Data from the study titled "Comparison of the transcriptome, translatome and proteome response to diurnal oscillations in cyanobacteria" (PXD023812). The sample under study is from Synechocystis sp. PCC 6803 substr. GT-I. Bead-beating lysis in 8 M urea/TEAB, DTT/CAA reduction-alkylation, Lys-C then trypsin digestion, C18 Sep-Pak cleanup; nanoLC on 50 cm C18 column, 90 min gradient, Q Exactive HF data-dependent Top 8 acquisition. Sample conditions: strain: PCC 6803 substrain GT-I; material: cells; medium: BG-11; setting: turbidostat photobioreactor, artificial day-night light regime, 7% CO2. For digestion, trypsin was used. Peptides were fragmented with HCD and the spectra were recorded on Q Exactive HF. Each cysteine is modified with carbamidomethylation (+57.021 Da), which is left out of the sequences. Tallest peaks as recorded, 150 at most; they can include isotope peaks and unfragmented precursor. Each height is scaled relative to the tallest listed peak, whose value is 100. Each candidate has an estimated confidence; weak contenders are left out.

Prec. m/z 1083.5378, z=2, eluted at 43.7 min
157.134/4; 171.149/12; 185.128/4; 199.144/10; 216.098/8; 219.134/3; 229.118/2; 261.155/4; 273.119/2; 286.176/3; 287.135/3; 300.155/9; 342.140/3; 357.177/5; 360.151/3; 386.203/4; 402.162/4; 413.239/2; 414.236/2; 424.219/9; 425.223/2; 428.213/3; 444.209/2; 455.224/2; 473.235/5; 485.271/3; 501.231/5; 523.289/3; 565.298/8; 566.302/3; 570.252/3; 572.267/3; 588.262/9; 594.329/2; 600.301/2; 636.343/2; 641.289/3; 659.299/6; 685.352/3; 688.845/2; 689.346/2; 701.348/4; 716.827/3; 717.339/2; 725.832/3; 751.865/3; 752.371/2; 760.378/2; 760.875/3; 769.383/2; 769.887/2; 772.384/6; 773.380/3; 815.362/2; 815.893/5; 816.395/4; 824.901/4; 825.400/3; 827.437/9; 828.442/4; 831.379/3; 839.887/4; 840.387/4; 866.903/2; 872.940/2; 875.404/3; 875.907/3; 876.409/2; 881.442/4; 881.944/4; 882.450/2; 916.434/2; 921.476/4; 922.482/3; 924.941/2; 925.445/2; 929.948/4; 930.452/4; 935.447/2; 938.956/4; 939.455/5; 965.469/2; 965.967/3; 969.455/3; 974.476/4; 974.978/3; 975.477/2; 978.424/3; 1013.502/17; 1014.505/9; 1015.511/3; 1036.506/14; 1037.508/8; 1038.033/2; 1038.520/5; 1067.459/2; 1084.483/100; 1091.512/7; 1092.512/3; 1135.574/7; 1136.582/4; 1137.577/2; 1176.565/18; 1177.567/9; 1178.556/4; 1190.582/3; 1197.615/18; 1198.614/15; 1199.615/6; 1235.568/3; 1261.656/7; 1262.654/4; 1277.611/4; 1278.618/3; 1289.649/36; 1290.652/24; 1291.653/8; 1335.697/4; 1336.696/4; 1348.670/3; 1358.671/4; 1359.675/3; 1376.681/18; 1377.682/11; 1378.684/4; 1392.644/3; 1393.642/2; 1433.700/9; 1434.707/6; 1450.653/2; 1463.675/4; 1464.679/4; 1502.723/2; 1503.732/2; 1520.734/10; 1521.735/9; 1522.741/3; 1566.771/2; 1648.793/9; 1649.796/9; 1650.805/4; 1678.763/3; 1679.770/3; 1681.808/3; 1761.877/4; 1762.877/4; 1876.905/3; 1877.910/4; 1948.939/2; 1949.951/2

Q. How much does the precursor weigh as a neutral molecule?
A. The expression (m/z − 1.00728) × 2 evaluates to 2165.061 Da.

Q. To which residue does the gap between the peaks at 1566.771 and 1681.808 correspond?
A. Taking the difference yields 115.037, in agreement with aspartate (D), residue mass 115.027.

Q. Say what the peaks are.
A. 219.13 is y(2)+, 1566.77 is y(15)+, 1681.81 is y(16)+, 199.14 is b(2)+, 286.18 is b(3)+, 414.24 is b(4)+, 485.27 is b(5)+, 600.30 is b(6)+, 827.44 is b(8)+, 1013.50 is b(10)+, 1176.57 is b(11)+, 1289.65 is b(12)+, 1376.68 is b(13)+, 688.85 is b(13)++, 1433.70 is b(14)+, 1520.73 is b(15)+, 760.88 is b(15)++, 1648.79 is b(16)+, 824.90 is b(16)++, 1761.88 is b(17)+, 881.44 is b(17)++, 1876.91 is b(18)+, 938.96 is b(18)++, 974.48 is b(19)++, 772.38 is y(8)-H2O+, 1358.67 is b(13)-H2O+, 1502.72 is b(15)-H2O+, 751.87 is b(15)-H2O++, 815.89 is b(16)-H2O++, 929.95 is b(18)-H2O++, 965.47 is b(19)-H2O++, 171.15 is a(2)+, 1261.66 is a(12)+, 157.13 is int(AL-CO), 185.13 is int(AL), 216.10 is int(SQ), 229.12 is int(LD), 273.12 is int(GSQ), 287.14 is int(SQA), 300.16 is int(LDA), 357.18 is int(QLD), 360.15 is int(SGSQ), 386.20 is int(VSQA), 402.16 is int(SQAD), 413.24 is int(LDAL), 428.21 is int(QLDA), 444.21 is int(SQLD), 689.35 is b(13)++ iso1, 752.37 is b(15)-H2O++ iso1, 816.40 is b(16)-H2O++ iso1, 825.40 is b(16)++ iso1, 828.44 is b(8)+ iso1, 881.94 is b(17)++ iso1, 882.45 is b(17)++ iso2, 930.45 is b(18)-H2O++ iso1, 939.46 is b(18)++ iso1, 965.97 is b(19)-H2O++ iso1, 974.98 is b(19)++ iso1, 975.48 is b(19)++ iso2, 1014.51 is b(10)+ iso1, 1015.51 is b(10)+ iso2, 1177.57 is b(11)+ iso1, 1262.65 is a(12)+ iso1, 1290.65 is b(12)+ iso1, 1291.65 is b(12)+ iso2, 1359.68 is b(13)-H2O+ iso1, 1377.68 is b(13)+ iso1, 1378.68 is b(13)+ iso2, 1434.71 is b(14)+ iso1, 1503.73 is b(15)-H2O+ iso1, 1521.74 is b(15)+ iso1, 1522.74 is b(15)+ iso2, 1649.80 is b(16)+ iso1, 1650.81 is b(16)+ iso2, 1762.88 is b(17)+ iso1, 1877.91 is b(18)+ iso1

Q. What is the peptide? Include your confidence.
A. VVSQADARGEYLSGSQLDALS
Probability: 99%
Not ruled out: none found

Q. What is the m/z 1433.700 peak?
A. The ion at m/z 1433.700 is b(14)+, corresponding to the first 14 residues (VVSQADARGEYLSG), charge 1+.

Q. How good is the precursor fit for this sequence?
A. Referenced to the computed m/z of 1083.5373, the error is +0.5 ppm.

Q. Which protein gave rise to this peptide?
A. C-phycocyanin beta subunit (cpcB, Q54714), residues 8 to 28.